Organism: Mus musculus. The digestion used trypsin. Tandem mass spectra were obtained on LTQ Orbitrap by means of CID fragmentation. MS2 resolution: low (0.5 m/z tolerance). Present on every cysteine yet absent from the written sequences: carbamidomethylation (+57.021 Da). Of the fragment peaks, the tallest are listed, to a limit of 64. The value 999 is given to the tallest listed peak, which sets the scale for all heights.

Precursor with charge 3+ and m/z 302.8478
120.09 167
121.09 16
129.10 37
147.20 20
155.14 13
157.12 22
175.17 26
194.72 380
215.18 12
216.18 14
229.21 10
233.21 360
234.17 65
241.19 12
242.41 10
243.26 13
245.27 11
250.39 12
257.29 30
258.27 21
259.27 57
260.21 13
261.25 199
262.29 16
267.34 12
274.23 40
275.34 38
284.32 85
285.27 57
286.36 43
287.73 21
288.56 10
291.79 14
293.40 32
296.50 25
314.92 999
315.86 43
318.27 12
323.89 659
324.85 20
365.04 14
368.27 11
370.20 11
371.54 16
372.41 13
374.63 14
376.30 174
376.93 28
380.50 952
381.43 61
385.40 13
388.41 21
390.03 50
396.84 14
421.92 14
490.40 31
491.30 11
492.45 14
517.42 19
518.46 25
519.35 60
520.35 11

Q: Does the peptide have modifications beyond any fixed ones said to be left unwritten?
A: No, none.

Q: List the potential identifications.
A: FIEELKK
How sure: 95%
Close rivals: none

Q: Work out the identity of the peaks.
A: 147.20 [y1+], 388.41 [y3+], 194.72 [y3++], 259.27 [y4++], 323.89 [y5++], 380.50 [y6++], 261.25 [b2+], 519.35 [b4+], 257.29 [y2-H2O+], 233.21 [a2+], 120.09 [F immonium], 520.35 [b4+ isotope]